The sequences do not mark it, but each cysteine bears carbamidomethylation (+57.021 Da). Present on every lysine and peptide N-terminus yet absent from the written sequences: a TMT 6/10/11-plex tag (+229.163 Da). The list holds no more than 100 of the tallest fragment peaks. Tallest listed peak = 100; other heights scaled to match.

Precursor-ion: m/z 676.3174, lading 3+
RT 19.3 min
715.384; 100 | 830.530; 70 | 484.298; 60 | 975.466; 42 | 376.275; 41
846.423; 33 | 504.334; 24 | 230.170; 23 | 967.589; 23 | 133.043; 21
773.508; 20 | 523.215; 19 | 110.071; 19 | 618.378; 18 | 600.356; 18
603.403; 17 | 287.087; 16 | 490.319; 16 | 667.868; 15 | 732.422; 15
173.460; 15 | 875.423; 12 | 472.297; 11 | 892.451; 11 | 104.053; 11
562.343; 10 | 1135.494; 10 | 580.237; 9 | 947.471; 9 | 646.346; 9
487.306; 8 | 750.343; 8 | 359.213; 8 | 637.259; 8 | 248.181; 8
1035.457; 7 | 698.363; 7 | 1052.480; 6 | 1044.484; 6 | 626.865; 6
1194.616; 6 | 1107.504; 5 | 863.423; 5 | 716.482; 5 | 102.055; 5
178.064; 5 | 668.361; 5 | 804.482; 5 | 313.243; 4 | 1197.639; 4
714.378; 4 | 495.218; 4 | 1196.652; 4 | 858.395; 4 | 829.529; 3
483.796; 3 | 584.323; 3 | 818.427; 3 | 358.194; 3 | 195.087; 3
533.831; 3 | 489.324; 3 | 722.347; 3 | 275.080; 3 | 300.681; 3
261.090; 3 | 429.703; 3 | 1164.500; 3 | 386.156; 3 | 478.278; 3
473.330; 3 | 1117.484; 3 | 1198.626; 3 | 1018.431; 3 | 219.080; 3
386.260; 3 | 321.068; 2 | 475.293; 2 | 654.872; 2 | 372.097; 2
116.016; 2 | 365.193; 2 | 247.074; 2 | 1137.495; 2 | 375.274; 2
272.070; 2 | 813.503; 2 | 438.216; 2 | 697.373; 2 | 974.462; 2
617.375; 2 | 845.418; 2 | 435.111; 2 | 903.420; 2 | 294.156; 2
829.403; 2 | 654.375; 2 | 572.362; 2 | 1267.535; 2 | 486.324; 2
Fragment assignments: 102.06 is imm. E; 104.05 is imm. M; 133.04 is imm. C(cam); 219.08 is int DM-CO; 230.17 is tag ion; 247.07 is int DM; 261.09 is int ME; 275.08 is int CN; 321.07 is int CC; 359.21 is b1; 376.28 is y1; 435.11 is int CCN; 438.22 is y5-NH3^2+; 472.30 is b2; 486.32 is y2-H2O; 487.31 is y2-NH3; 504.33 is y2; 572.36 is a3; 600.36 is b3; 618.38 is y3; 697.37 is b4-H2O; 698.36 is b4-NH3; 715.38 is b4; 732.42 is y4; 818.43 is a5; 829.40 is b5-NH3; 846.42 is b5; 875.42 is y5-NH3; 892.45 is y5; 947.47 is a6; 975.47 is b6; 1035.46 is y6-NH3; 1052.48 is y6; 1107.50 is a7; 1117.48 is b7-H2O; 1135.49 is b7; 1164.50 is y7-NH3
Possible peptides:
1. ELQDMECCNNQK 0.99
Modified residues: only the fixed ones
Error: -1.0 ppm
Matched intensity: 50%
Bond coverage: 11 of 11
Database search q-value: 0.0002
Protein's organism: Homo sapiens

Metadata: The biological source of the sample is Homo sapiens. Experimental condition: material: sperm from semen; clinical group: normal. Protease: trypsin. Precursors were fragmented using HCD; instrument: Orbitrap Fusion.